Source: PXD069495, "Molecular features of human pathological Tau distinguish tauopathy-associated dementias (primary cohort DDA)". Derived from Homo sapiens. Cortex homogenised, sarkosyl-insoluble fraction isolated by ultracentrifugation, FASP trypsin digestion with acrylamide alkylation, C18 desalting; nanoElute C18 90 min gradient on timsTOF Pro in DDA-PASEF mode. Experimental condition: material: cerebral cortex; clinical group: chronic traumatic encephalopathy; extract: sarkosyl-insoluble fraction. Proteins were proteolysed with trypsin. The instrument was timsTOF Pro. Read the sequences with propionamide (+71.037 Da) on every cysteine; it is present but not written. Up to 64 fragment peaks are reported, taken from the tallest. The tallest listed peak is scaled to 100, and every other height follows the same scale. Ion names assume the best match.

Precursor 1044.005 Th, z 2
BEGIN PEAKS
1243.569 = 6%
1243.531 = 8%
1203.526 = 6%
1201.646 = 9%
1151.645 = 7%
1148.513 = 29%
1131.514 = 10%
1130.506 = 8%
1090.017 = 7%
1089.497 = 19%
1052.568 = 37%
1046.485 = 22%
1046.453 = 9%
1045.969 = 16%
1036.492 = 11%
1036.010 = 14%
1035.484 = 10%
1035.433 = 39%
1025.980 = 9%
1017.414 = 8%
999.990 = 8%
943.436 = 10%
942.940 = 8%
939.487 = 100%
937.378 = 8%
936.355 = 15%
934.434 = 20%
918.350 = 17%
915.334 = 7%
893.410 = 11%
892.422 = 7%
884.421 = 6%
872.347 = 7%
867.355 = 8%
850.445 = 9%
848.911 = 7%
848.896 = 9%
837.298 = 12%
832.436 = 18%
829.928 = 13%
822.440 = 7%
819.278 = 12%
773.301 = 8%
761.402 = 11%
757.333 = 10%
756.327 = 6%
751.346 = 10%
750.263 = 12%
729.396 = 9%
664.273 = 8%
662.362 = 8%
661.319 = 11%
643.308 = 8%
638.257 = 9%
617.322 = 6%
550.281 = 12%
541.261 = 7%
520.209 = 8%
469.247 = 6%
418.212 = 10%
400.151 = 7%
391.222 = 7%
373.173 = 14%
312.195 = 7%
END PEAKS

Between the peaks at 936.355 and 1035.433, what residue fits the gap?
Measured gap 99.078 versus residue mass 99.068: a match to valine (V).

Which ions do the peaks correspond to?
mz,ion
391.22,y(4)
939.49,y(9)
1052.57,y(10)
1151.65,y(11)
373.17,b(4)
520.21,b(5)
750.26,b(7)
837.30,b(8)
936.36,b(9)
1035.43,b(10)
1148.51,b(11)
848.90,b(16)^2
892.42,b(17)^2
942.94,b(18)^2
848.91,y(16)-H2O^2
773.30,b(8)-CH4SO
819.28,b(8)-H2O
918.35,b(9)-H2O
1017.41,b(10)-H2O
1130.51,b(11)-H2O
934.43,b(18)-NH3^2
1035.48,precursor-NH3^2
943.44,b(18)^2 13C
1131.51,b(11)-H2O 13C

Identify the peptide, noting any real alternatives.
DSAVM(+15.99)DDSVVIPSHQVSTLA
Est. probability: 99%